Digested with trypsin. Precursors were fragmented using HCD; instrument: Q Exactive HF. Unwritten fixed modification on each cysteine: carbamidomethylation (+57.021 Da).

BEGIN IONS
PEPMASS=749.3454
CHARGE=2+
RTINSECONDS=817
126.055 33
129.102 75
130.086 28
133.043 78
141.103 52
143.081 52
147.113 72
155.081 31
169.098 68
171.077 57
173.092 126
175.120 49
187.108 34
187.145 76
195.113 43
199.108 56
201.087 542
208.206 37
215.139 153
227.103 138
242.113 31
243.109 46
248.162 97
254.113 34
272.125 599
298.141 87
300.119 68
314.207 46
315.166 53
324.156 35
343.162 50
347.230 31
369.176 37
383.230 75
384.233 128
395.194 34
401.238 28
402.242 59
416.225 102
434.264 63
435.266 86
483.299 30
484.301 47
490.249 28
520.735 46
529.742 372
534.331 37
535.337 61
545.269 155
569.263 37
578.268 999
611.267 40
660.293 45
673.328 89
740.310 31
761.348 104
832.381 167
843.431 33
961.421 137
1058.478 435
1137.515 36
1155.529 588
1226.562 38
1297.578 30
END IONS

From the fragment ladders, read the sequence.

The precursor m/z of 749.3454 at charge 2+ translates to a neutral mass of 1496.676 Da.

y series, C-terminal end first, starting from the mass of water plus a proton (19.018):
y1 175.120: +156.102 = R
y 416.225: +241.105 = residues not identified by this step
y 545.269: +129.044 = E
y 660.293: +115.024 = D
y 761.348: +101.055 = T
y 832.381: +71.033 = A
y 961.421: +129.040 = E
y 1058.478: +97.057 = P
y 1155.529: +97.051 = P
y 1226.562: +71.033 = A
Subtract the last y ion from the whole peptide (MH+): 271.12 = a gap that fits D + R (order open)

b ladder, starting at 1.007 for a proton, read from the N-terminus:
b2 201.087: +200.080 = a gap that fits A + E (order open)
b3 272.125: +71.038 = A
b4 343.162: +71.037 = A

What the steps support is [gap 200.080]AAPPEATDE[gap 241.105]R; they leave the rest open.

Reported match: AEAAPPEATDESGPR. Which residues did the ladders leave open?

200.080 = AE (calculated 200.080)
241.105 = SGP (calculated 241.106)
The peptide's calculated mass is 1496.674 Da.

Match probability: 0.99
Peak annotations:
| m/z | ion |
|---|---|
| 175.120 | y1 |
| 416.225 | y4 |
| 545.269 | y5 |
| 660.293 | y6 |
| 761.348 | y7 |
| 832.381 | y8 |
| 961.421 | y9 |
| 1058.478 | y10 |
| 529.742 | y10(2+) |
| 1155.529 | y11 |
| 578.268 | y11(2+) |
| 1226.562 | y12 |
| 201.087 | b2 |
| 272.125 | b3 |
| 343.162 | b4 |
| 520.735 | y10-H2O(2+) |
| 1137.515 | y11-H2O |
| 569.263 | y11-H2O(2+) |
| 254.113 | b3-H2O |
| 173.092 | a2 |
| 315.166 | a4 |
| 141.103 | internal AP-CO |
| 143.081 | internal AA |
| 155.081 | internal GP |
| 169.098 | internal AP |
| 195.113 | internal PP |
| 199.108 | internal PE-CO |
| 227.103 | internal PE |
| 242.113 | internal SGP |
| 298.141 | internal PEA |
| 324.156 | internal PPE |
| 369.176 | internal EAAP |
| 395.194 | internal APPE |
| 611.267 | internal PPEATD |